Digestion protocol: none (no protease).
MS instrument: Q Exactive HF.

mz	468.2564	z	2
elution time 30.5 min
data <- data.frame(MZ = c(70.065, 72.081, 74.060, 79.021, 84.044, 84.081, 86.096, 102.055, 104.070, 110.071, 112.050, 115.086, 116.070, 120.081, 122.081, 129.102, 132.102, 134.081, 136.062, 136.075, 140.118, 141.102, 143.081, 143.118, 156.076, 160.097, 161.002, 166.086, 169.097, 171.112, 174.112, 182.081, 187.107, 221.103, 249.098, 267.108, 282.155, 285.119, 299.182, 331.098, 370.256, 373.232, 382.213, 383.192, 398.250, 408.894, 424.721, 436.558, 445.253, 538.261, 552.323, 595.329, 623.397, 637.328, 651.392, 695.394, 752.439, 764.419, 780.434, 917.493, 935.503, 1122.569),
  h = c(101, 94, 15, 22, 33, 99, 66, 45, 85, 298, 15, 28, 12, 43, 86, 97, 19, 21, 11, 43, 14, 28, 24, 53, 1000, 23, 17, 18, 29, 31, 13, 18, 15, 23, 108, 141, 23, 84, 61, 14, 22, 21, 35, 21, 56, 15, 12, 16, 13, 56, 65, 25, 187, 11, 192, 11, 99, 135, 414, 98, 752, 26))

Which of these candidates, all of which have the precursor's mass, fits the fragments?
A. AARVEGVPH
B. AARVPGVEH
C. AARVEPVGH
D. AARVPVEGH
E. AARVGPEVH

AARVPGVEH (B). Number of matched b and y ions: 7 for A, 10 for B, 7 for C, 7 for D and 8 for E.

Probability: 99%
Fragment ions: 156.076: y1+; 285.119: y2+; 538.261: y5+; 637.328: y6+; 143.081: b2+; 299.182: b3+; 398.250: b4+; 552.323: b6+; 651.392: b7+; 780.434: b8+; 267.108: y2-H2O+; 282.155: b3-NH3+; 115.086: a2+; 370.256: a4+; 623.397: a7+; 752.439: a8+; 935.503: p+; 383.192: int PGVE; 70.065: Imm-P; 72.081: Imm-V; 84.044: Imm-E-H2O; 102.055: Imm-E; 110.071: Imm-H